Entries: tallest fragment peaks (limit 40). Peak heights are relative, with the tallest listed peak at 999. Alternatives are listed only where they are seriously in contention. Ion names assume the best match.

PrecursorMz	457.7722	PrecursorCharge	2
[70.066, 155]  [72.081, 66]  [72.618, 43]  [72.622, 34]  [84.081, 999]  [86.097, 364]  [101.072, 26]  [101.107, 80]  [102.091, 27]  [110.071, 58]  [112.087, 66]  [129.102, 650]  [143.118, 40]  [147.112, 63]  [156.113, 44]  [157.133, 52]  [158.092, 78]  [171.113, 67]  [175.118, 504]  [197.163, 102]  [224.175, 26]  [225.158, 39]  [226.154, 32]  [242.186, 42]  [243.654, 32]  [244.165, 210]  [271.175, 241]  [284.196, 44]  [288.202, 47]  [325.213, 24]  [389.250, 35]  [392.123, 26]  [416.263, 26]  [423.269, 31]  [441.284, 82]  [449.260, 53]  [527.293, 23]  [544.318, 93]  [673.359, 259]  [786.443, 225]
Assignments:
y1 +R	175.118
y2 +I	288.202
y3 +Q	416.263
y4 +Q	544.318
y5 +E	673.359
y6 +L	786.443
b2 +KL	242.186
y1-NH3	158.092
y2-NH3	271.175
y4-NH3	527.293
b2-H2O	224.175
b2-NH3	225.158
a1	101.107
prec-NH3++	449.260
imm K-NH3	84.081
imm L/I	86.097
imm Q	101.072
imm R-NH3	112.087
Interpretation: KLEQQIR
P(correct): 0.99
PTMs: none
Formula: C39H71N13O12
Calculated mass: 913.5345 Da
Backbone bonds with an ion: 6 of 6
Protein's organism: Nitrospira moscoviensis

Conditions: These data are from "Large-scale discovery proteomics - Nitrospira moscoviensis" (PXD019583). Organism of origin: Nitrospira moscoviensis. Experimental condition: run type: fraction series; strain: M-1; genome: NZ_CP011801.1; material: cells; medium: NOB mineral salts medium with nitrite; setting: membrane bioreactor, steady state; extract: soluble protein fraction, high pH reversed-phase fractionated; fraction: high pH fraction 2. The protein sample was treated with trypsin for digestion. MS/MS acquired on Q Exactive.